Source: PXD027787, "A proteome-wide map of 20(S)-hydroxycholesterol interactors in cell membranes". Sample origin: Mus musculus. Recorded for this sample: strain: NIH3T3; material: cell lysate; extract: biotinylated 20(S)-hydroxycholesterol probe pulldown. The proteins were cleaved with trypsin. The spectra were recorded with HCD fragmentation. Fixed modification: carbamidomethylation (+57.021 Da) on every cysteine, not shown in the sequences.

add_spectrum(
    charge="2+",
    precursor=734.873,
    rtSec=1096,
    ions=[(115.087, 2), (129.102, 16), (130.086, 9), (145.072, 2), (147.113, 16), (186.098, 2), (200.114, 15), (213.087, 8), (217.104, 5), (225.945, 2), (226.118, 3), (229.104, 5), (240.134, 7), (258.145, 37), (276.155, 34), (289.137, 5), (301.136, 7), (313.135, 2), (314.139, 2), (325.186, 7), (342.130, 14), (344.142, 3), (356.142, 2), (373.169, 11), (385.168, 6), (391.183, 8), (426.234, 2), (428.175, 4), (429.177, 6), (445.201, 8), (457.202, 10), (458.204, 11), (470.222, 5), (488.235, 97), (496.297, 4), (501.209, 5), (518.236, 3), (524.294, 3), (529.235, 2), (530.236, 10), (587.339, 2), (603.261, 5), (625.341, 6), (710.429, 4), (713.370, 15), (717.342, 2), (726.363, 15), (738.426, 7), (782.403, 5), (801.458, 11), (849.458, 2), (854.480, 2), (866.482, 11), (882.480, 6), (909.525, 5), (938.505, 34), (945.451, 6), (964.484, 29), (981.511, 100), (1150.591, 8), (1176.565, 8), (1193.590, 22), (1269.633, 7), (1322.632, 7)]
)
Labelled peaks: 147.113 = y1 +K, 276.155 = y2 +E, 391.183 = y3 +D, 488.235 = y4 +P, 603.261 = y5 +D, 945.451 = y8 +TLQ, 1269.633 = y11 +PQV, 200.114 = b1 +(carb)-R, 524.294 = b4 +PQV, 625.341 = b5 +T, 738.426 = b6 +L, 866.482 = b7 +Q, 981.511 = b8 +D, 1193.590 = b10 +PD, 1322.632 = b11 +E, 129.102 = y1-H2O, 130.086 = y1-NH3, 258.145 = y2-H2O, 373.169 = y3-H2O, 470.222 = y4-H2O, 849.458 = b7-NH3, 964.484 = b8-NH3, 1176.565 = b10-NH3, 496.297 = a4, 710.429 = a6, 726.363 = p-NH3++, 213.087 = internal DP, 226.118 = internal PQ, 325.186 = internal PQV, 342.130 = internal PDE, 426.234 = internal PQVT
Assignment: (carb)-RPQVTLQDPDEK
Est. probability: 85%
Other contenders: something else (confidence 15%)
Explained intensity: 72%; Backbone bonds with an ion: 9 of 11; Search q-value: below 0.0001; Protein match: NADH-cytochrome b5 reductase 1 (Cyb5r1, Q9DB73); Observed mass: 1467.731 Da; Residues whose order the peaks leave open: P2-V4